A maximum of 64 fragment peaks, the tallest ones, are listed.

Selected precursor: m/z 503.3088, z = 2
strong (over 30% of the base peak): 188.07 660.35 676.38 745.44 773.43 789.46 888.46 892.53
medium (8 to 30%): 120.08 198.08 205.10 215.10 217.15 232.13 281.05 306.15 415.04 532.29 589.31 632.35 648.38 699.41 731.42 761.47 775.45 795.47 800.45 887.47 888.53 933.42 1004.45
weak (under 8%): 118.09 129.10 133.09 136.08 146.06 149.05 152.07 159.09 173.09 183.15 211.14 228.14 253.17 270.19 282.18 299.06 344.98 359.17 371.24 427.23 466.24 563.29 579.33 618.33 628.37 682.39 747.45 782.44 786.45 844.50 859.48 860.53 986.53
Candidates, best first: {"LPLSAHGIVV": "high"}
Modified residues: none; Chemical formula: C47H80N12O12; Precursor mass error: +1.2 ppm; Share of listed intensity explained: 21%; Cleavages seen: 6 of 9; Protein match: Ribosomal biogenesis protein LAS1L (LAS1L, Q9Y4W2); Position in protein: 34-43; Precursor neutral mass: 1004.603 Da; Residues whose order the peaks leave open: S4-G7
Identified fragments:
| m/z | ion |
|---|---|
| 118.09 | y1 |
| 183.15 | a2 |
| 211.14 | b2 |
| 217.15 | y2 |
| 648.38 | a7 |
| 676.38 | b7 |
| 682.39 | y7 |
| 761.47 | a8 |
| 789.46 | b8 |
| 795.47 | y8 |
| 860.53 | a9 |
| 888.53 | b9 |
| 892.53 | y9 |
Likely co-fragmented peptide: LRFDGALNV (2+), giving y2 232.13, b2 270.19, b4 532.29, b5 589.31, b6 660.35, b7 773.43, b8 887.47

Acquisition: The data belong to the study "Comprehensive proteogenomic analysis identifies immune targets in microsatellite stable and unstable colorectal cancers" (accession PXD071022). Derived from Homo sapiens. Sample details: material: primary tumor tissue (colon); clinical group: colorectal adenocarcinoma; extract: HLA class I peptides (W6/32 immunoprecipitation). The workflow contained no protease digestion step. Note that the instrument was Orbitrap Ascend.